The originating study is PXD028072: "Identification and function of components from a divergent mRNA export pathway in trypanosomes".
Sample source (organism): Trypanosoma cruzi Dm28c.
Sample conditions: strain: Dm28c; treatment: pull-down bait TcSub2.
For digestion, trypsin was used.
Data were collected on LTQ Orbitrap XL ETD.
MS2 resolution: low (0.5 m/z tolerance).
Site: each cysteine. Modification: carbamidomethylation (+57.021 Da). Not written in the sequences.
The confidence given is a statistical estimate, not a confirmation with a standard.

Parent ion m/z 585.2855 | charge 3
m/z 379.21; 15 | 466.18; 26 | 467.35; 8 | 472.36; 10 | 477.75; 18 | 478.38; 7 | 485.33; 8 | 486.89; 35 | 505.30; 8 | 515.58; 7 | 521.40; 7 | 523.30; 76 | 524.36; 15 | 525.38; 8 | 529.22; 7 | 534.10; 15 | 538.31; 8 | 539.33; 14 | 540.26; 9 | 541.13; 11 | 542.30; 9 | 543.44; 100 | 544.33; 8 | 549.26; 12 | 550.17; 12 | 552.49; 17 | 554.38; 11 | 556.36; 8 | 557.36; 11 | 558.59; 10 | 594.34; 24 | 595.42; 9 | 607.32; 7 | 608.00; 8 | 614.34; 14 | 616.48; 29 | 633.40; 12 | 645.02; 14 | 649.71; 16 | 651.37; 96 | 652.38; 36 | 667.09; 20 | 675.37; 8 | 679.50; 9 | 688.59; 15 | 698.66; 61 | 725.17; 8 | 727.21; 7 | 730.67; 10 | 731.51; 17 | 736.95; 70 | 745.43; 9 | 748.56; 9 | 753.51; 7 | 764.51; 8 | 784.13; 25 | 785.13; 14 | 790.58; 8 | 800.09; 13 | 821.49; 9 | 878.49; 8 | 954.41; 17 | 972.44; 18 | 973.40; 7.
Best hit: [Acetyl]-LTDLEMGSTLGAGSFGR
Estimated probability: 80%
Neutral mass: 1752.835 Da
Peaks accounted for: 379.21 -> y3, 466.18 -> y4, 485.33 -> b4, 486.89 -> b9-H2O(2+), 523.30 -> y5, 524.36 -> y5 13C, 543.44 -> b10-H2O(2+), 552.49 -> b10(2+), 594.34 -> y6, 595.42 -> y6 13C, 607.32 -> b12-H2O(2+), 614.34 -> b5, 616.48 -> b12(2+), 645.02 -> b13(2+), 651.37 -> y7, 652.38 -> y7 13C, 679.50 -> b14-H2O(2+), 688.59 -> b14(2+), 745.43 -> b6, 764.51 -> y8, 790.58 -> b16(2+), 800.09 -> y16(2+), 972.44 -> b9-H2O, 973.40 -> b9-H2O 13C